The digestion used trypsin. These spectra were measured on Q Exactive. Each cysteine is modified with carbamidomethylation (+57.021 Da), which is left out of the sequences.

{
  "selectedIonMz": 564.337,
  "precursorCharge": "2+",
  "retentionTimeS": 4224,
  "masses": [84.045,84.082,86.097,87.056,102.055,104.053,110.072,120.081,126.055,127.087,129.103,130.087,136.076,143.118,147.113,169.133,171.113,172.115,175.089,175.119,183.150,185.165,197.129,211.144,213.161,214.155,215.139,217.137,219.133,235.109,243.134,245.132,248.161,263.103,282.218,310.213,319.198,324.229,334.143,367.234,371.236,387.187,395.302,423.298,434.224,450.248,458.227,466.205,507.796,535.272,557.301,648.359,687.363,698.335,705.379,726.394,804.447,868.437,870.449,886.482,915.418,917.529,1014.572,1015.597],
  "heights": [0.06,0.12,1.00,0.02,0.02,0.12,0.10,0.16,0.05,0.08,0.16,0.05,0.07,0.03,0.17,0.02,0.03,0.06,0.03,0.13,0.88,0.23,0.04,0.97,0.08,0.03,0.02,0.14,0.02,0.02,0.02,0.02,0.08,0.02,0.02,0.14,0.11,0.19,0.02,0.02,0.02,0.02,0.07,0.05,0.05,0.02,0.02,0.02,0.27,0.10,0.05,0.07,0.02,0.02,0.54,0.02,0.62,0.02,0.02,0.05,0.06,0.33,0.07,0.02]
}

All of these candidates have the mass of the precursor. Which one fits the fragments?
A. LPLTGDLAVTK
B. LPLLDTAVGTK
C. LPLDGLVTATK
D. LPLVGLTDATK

Candidate D.

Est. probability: 99%
Annotation: 84.082 is immonium K-17, 86.097 is immonium L/I, 129.103 is y1-18, 130.087 is y1-17, 143.118 is int(GL-28), 147.113 is y1, 171.113 is int(GL), 183.150 is a2, 185.165 is int(LV-28), 197.129 is int(LT-18), 211.144 is b2, 213.161 is int(LV), 215.139 is int(LT), 248.161 is y2, 310.213 is int(PLV), 319.198 is y3, 324.229 is b3, 367.234 is int(PLVG), 387.187 is int(GLTD), 395.302 is a4, 423.298 is b4, 434.224 is y4, 507.796 is y10(2+), 535.272 is y5, 648.359 is y6, 687.363 is y7-18, 705.379 is y7, 804.447 is y8, 917.529 is y9